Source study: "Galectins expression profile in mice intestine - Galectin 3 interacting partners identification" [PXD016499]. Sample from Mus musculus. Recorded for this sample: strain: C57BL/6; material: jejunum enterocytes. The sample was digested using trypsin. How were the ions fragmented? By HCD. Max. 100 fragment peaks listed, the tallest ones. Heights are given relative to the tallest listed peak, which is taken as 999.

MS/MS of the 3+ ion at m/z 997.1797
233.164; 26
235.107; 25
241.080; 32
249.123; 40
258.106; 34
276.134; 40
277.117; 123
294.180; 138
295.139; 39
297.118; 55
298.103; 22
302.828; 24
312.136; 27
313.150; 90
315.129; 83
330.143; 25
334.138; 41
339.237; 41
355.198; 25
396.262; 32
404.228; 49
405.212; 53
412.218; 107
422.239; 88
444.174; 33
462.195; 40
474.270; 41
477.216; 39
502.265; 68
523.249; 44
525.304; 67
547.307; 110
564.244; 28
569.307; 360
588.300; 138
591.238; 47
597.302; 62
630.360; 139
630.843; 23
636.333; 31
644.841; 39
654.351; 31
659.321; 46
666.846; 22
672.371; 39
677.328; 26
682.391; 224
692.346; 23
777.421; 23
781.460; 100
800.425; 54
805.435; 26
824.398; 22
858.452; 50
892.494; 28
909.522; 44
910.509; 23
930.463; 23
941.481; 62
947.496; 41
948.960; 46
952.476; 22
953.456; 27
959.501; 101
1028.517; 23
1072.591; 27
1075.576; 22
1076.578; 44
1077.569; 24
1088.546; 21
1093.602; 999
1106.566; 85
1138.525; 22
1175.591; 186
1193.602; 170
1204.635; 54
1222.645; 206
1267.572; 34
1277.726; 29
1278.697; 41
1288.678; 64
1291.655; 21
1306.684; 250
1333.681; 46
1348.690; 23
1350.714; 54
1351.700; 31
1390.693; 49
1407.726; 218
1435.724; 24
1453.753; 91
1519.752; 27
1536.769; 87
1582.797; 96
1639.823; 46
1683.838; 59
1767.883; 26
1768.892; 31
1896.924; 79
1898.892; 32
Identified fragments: 294.180 y2 +FK, 422.239 y3 +Q, 569.307 y4 +F, 682.391 y5 +I, 781.460 y6 +V, 909.522 y7 +Q, 1093.602 y9 +PS, 547.307 y9++, 1222.645 y10 +E, 1350.714 y11 +Q, 1407.726 y12 +G, 1536.769 y13 +E, 1683.838 y14 +F, 235.107 b2 +FS, 502.265 b5 +GPL, 630.360 b6 +K, 858.452 b8 +PM, 959.501 b9 +T, 1106.566 b10 +F, 1193.602 b11 +S, 597.302 b11++, 1306.684 b12 +I, 1453.753 b13 +F, 1582.797 b14 +E, 1639.823 b15 +G, 1767.883 b16 +Q, 1896.924 b17 +E, 948.960 b17++, 404.228 y3-H2O, 405.212 y3-NH3, 892.494 y7-NH3, 1076.578 y9-NH3, 1204.635 y10-H2O, 1333.681 y11-NH3, 666.846 y11-H2O++, 1390.693 y12-NH3, 1519.752 y13-NH3, 1175.591 b11-H2O, 588.300 b11-H2O++, 1288.678 b12-H2O, 644.841 b12-H2O++, 474.270 a5, 1278.697 a12, 249.123 int TF, 258.106 int QE, 276.134 int FQ, 277.117 int FE, 295.139 int PSQ-H2O, 297.118 int EGQ-H2O, 313.150 int PSQ, 315.129 int EGQ, 334.138 int FEG, 339.237 int PLK, 355.198 int SGPL, 396.262 int GPLK, 412.218 int PSQV, 444.174 int EGQE, 462.195 int FEGQ, 477.216 int PMTF, 525.304 int PSQVI, 672.371 int PSQVIF, 677.328 int PMTFSI, 1768.892 b16 isotope
Proposed sequence: FSGPLKPMTFSIFEGQEPSQVIFQFK - 0.99
Monoisotopic mass: 2988.5096 Da; Cleavages seen: 19 of 25; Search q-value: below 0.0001; Source protein: Cadherin-17 (Cdh17, Q9R100); Protein positions: 26-51; Observed mass: 2988.517 Da; Order not shown by the fragments: F1-S2, G3-L5, P7-M8, P18-S19, F25-K26